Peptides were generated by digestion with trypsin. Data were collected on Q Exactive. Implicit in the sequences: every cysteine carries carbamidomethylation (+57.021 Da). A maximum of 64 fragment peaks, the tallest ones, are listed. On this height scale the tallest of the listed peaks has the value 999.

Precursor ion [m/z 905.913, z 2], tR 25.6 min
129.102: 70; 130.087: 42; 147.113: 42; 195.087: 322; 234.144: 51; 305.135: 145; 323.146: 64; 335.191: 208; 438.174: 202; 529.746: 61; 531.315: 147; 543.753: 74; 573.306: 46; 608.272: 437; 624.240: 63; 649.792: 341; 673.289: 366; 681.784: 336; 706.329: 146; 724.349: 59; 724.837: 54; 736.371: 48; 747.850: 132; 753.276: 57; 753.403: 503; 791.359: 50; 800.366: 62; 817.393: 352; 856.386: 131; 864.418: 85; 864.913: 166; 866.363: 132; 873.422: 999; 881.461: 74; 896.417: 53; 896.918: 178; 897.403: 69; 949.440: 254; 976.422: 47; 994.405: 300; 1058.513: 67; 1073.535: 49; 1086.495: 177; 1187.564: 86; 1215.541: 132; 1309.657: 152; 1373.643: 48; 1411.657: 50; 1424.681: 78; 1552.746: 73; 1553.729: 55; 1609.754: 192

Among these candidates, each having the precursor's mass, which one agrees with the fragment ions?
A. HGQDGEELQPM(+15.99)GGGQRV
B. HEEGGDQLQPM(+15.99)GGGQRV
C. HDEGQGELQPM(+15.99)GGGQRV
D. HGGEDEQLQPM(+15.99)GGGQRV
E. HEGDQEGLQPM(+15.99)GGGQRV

(A)

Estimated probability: 0.99
Fragment matches: 753.403 -> y8-CH4SO, 817.393 -> y8, 195.087 -> b2, 994.405 -> b9, 438.174 -> b4, 1609.754 -> y16-CH4SO, 896.918 -> precursor-H2O²⁺, 305.135 -> b3-H2O, 866.363 -> b8, 1187.564 -> y11, 881.461 -> y9-CH4SO, 897.403 -> precursor-NH3²⁺, 323.146 -> b3, 624.240 -> b6, 800.366 -> y8-NH3, 753.276 -> b7, 1373.643 -> y13, 976.422 -> b9-H2O, 573.306 -> y6